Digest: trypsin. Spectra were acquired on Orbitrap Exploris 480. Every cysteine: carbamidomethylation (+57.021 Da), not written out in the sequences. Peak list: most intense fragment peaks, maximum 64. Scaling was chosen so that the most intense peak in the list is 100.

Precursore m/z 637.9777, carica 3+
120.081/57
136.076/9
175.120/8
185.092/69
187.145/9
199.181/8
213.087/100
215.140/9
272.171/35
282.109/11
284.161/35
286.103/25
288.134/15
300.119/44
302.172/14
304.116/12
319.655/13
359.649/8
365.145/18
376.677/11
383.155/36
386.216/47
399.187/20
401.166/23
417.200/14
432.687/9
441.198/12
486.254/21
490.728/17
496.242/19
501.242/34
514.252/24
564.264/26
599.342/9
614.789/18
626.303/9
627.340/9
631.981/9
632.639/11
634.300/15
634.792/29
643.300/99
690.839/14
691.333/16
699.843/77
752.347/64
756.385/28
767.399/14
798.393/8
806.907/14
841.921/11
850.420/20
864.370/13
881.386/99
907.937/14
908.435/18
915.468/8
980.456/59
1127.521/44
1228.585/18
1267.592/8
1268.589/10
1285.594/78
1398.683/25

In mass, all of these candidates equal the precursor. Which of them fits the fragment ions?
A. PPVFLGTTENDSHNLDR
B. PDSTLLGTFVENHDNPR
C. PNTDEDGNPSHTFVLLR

Chosen: B (PDSTLLGTFVENHDNPR).

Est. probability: 99%
Peak labels:
| m/z | ion |
|---|---|
| 120.081 | immonium F |
| 175.120 | y1 |
| 185.092 | a2 |
| 187.145 | internal TL-CO |
| 213.087 | b2 |
| 215.140 | internal TL |
| 272.171 | y2 |
| 282.109 | b3-H2O |
| 284.161 | internal STL-H2O |
| 286.103 | internal DST-H2O |
| 300.119 | b3 |
| 302.172 | internal STL |
| 304.116 | internal DST |
| 319.655 | y5²⁺ |
| 376.677 | y6²⁺ |
| 383.155 | b4-H2O |
| 386.216 | y3 |
| 401.166 | b4 |
| 417.200 | internal DSTL |
| 432.687 | y7-NH3²⁺ |
| 441.198 | y7²⁺ |
| 486.254 | a5 |
| 490.728 | y8²⁺ |
| 496.242 | b5-H2O |
| 501.242 | y4 |
| 514.252 | b5 |
| 564.264 | y9²⁺ |
| 599.342 | a6 |
| 614.789 | y10²⁺ |
| 627.340 | b6 |
| 631.981 | precursor-H2O³⁺ |
| 634.300 | y11-H2O²⁺ |
| 634.792 | y11-NH3²⁺ |
| 643.300 | y11²⁺ |
| 690.839 | y12-H2O²⁺ |
| 691.333 | y12-NH3²⁺ |
| 699.843 | y12²⁺ |
| 752.347 | y6 |
| 756.385 | y13²⁺ |
| 767.399 | b8-H2O |
| 798.393 | y14-NH3²⁺ |
| 806.907 | y14²⁺ |
| 841.921 | y15-NH3²⁺ |
| 850.420 | y15²⁺ |
| 864.370 | y7-NH3 |
| 881.386 | y7 |
| 907.937 | y16²⁺ |
| 908.435 | y16²⁺+i |
| 980.456 | y8 |
| 1127.521 | y9 |
| 1228.585 | y10 |
| 1267.592 | y11-H2O |
| 1268.589 | y11-H2O+i |
| 1285.594 | y11 |
| 1398.683 | y12 |